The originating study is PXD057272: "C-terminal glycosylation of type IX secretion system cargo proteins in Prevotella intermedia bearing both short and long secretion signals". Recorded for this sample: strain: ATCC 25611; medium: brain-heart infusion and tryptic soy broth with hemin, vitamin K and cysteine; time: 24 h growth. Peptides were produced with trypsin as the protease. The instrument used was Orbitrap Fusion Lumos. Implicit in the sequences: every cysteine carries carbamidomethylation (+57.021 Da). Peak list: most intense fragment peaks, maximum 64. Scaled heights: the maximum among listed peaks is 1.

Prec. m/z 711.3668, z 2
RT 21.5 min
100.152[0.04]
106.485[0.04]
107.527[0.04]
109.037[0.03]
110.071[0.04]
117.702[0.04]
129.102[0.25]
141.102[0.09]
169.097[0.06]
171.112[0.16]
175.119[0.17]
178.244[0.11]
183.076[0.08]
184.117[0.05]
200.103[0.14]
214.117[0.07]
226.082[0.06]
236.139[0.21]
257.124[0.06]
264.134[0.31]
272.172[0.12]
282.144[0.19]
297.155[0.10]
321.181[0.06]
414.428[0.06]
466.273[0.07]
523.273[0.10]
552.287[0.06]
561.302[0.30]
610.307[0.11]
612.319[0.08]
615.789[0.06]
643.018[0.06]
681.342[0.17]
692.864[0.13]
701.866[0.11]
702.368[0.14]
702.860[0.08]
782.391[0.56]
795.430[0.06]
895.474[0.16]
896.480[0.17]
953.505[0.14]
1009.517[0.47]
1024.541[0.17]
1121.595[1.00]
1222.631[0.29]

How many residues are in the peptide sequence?
14 residues.

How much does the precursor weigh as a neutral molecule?
The m/z less the proton mass (1.00728), all multiplied by 2, is 1420.719 Da.

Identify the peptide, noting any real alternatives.
AQGGVNITASHNPR, 99%

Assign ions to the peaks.
- 175.12: y(1)+
- 272.17: y(2)+
- 523.27: y(4)+
- 610.31: y(5)+
- 681.34: y(6)+
- 782.39: y(7)+
- 895.47: y(8)+
- 1009.52: y(9)+
- 1222.63: y(12)+
- 200.10: b(2)+
- 257.12: b(3)+
- 183.08: b(2)-NH3+
- 214.12: int GGV
- 110.07: immonium H
- 896.48: y(8)+ iso1

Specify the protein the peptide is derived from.
Phosphoglucomutase (PIOMA14_II_0795, A0A0S3UPC1), residues 184 to 197 (not unique: other genes encoding it, 9).

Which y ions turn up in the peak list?
y1, y2, y4, y5, y6, y7, y8, y9 and y12.